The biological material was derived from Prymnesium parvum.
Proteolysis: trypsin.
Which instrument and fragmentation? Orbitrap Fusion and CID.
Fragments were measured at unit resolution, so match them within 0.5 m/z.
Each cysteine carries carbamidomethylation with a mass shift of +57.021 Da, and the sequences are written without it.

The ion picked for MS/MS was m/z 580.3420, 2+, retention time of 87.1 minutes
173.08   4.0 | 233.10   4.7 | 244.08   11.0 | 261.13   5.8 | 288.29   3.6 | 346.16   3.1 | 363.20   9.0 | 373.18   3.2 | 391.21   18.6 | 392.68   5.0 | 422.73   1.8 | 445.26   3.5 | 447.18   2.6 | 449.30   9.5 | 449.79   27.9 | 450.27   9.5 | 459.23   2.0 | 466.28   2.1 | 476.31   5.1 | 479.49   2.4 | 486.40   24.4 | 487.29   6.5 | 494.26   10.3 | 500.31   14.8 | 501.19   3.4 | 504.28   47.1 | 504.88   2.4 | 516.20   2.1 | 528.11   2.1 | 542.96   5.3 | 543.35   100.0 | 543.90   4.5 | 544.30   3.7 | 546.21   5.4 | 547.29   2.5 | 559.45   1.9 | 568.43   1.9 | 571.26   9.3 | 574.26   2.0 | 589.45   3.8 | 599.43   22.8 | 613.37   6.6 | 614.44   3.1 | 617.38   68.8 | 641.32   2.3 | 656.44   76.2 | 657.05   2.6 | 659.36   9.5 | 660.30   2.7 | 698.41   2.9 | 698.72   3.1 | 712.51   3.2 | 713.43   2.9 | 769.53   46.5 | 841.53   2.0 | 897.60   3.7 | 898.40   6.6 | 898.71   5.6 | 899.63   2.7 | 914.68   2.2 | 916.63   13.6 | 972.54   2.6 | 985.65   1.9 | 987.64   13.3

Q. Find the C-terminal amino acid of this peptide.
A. R (arginine).

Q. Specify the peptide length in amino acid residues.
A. Residues: 11.

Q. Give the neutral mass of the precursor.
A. By the relation M = (m/z − 1.00728) × 2, M is 1158.669 Da.

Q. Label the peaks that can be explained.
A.
543.35: y5
656.44: y6
769.53: y7
916.63: y8
987.64: y9
494.26: y9²⁺
173.08: b2
244.08: b3
391.21: b4
504.28: b5
617.38: b6
914.68: b9
985.65: b10
449.79: y8-H2O²⁺
373.18: b4-H2O
599.43: b6-H2O
363.20: a4
476.31: a5
571.26: parent-H2O²⁺

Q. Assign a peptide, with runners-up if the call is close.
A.
1. TAAFLLPTVAR (0.99)

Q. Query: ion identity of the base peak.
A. At m/z 543.35 the ion is y5, which denotes the last 5 residues (PTVAR), charge 1+.

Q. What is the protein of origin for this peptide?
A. RNA helicase (AB1Y20_016696, A0AB34IAX0), residues 352 to 362.

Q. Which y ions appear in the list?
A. y5, y6, y7, y8 and y9.